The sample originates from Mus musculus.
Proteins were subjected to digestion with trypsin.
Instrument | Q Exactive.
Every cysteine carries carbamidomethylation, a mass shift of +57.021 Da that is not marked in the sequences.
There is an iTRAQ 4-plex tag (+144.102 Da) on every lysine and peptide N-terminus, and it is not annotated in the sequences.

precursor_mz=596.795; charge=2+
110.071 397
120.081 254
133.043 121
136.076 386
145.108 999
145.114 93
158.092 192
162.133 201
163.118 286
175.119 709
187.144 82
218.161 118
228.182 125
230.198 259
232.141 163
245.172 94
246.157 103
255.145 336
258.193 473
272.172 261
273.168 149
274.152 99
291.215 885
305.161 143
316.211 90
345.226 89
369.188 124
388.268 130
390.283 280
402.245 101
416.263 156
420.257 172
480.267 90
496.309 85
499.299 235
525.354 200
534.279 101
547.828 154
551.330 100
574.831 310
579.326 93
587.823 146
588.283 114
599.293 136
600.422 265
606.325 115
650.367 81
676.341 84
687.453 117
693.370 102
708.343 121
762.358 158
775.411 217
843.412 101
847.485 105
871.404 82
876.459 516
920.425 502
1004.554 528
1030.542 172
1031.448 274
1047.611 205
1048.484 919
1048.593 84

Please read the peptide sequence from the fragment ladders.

The precursor ion at m/z 596.795 carries charge 2+, so its neutral mass is 1191.575 Da.

y series (read from the C-terminus; start 19.018, water plus a proton):
y1 175.119: +156.101 = R
y ion 599.293: +424.174 = a stretch of undetermined residues
y ion 762.358: +163.065 = Y
y ion 920.425: +158.067 = a gap, perhaps A + S, or G + T
From the last y ion to the whole peptide (MH+): 272.16 = Q with the terminal +144.10

From the N-terminus, the b series, with one proton (1.007) as its origin:
b1 273.168: +272.161 = Q with the terminal +144.10
b ion 708.343: +435.175 = a stretch of undetermined residues
b ion 871.404: +163.061 = Y
MH+ minus water minus the last b ion: 303.17 = a gap, perhaps F + R

b 708.343 plus y 599.293 differs from the neutral mass plus two protons by 114.05 = maybe N, or G + G
b 871.404 plus y 175.119 differs from the neutral mass plus two protons by 147.07 = F

Combined: Q{158.067}Y{114.05}YFR. These steps give only the mass of each gap.

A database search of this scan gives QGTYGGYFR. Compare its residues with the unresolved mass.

158.067: GT, 158.069 by calculation
114.05: GG, 114.043 by calculation
The whole peptide comes to 1191.579 Da, against 1191.575 measured.

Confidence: near certain
Annotated peaks: y1+ +R 175.119, y5+ 599.293, y6+ +Y 762.358, y8+ +GT 920.425, b1+ +Q 273.168, b6+ 708.343, b7+ +Y 871.404, y1-NH3+ 158.092, y2-NH3+ 305.161, a1+ 245.172, a7+ 843.412, precursor-NH3++ 588.283, imm F 120.081, imm Y 136.076, tag ion 145.108